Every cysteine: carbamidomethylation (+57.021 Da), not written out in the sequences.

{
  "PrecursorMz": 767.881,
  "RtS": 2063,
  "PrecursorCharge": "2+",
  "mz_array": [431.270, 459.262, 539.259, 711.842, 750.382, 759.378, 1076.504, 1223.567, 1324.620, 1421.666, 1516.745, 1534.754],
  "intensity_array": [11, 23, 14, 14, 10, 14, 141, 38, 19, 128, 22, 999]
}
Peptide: LPTFPDNFADEIR [90%]
Modifications: none
Molecular formula: C70H103N17O22
Bonds covered: 5 of 12
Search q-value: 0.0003
Protein match: Eukaryotic translation initiation factor 5A (AM587_10014741, W2IXD6)
Residues: 118-130
Taxon: Phytophthora nicotianae
Measured neutral mass: 1533.747 Da
Fragment matches: 750.382 y6; 1076.504 y9; 1223.567 y10; 1324.620 y11; 1421.666 y12; 459.262 b4; 431.270 a4; 759.378 precursor-NH3 2+; 1534.754 precursor

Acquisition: The sample comes from Phytophthora nicotianae. Recorded for this sample: material: zoospore cell body membrane fraction; time: zoospore stage; medium: V8 liquid medium, then 2% water agar for 7 days, zoospores released in water; extract: membrane-enriched (Mem-PER), SDS-PAGE gel band in-gel tryptic digest. enzyme=trypsin. The instrument used was timsTOF Pro.